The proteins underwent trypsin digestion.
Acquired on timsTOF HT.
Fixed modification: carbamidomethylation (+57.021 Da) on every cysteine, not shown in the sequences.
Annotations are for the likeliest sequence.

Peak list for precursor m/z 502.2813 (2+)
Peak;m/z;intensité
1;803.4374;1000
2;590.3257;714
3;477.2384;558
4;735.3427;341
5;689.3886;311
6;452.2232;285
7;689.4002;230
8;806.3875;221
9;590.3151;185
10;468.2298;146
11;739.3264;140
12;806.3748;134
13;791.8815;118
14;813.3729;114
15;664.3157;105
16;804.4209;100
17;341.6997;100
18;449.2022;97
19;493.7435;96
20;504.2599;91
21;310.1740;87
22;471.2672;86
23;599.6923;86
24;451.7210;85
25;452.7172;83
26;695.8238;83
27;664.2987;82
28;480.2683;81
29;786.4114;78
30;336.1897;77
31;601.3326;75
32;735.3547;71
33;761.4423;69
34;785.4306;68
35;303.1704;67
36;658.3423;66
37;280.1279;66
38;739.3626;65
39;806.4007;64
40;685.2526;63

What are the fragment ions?
  477.2384 y4+
  590.3257 y5+
  689.3886 y6+
  803.4374 y7+
  336.1897 y6-H2O++
  785.4306 y7-H2O+
  786.4114 y7-NH3+

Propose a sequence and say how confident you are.
TVNVISQSR 99%

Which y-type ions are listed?
y4, y5, y6 and y7.

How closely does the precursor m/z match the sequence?
The calculated value is m/z 502.2802, and the resulting error is +2.2 ppm.

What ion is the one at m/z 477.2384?
Identity of m/z 477.2384: y4+ - the last 4 residues (SQSR), charge 1+.